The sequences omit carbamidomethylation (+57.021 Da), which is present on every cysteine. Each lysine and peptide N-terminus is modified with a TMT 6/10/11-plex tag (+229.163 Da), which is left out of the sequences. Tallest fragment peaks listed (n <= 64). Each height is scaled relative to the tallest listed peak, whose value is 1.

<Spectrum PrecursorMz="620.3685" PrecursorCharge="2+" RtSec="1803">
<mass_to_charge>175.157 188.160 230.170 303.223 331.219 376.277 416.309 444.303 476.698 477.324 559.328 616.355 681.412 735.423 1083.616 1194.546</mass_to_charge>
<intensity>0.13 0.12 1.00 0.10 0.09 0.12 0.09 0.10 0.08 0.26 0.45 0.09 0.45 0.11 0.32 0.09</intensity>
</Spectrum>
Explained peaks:
376.277 → y1
477.324 → y2
681.412 → y4
331.219 → b1
444.303 → b2
559.328 → b3
616.355 → b4
303.223 → a1
416.309 → a2
230.170 → whole tag
Best hit: TLDGFTK
Probability correct: 99%
Alternative assignments: nothing close
Modifications: only the fixed ones
Monoisotopic mass: 1238.7276 Da
Precursor mass error: -4.2 ppm
Share of listed intensity explained: 76%
Backbone bonds with an ion: 6 of 6
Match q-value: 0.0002
Residues whose order the peaks leave open: none

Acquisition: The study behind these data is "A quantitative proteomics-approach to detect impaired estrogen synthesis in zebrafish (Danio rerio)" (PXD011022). The sample was sourced from Danio rerio. Digestion: trypsin. Data acquired on Q Exactive.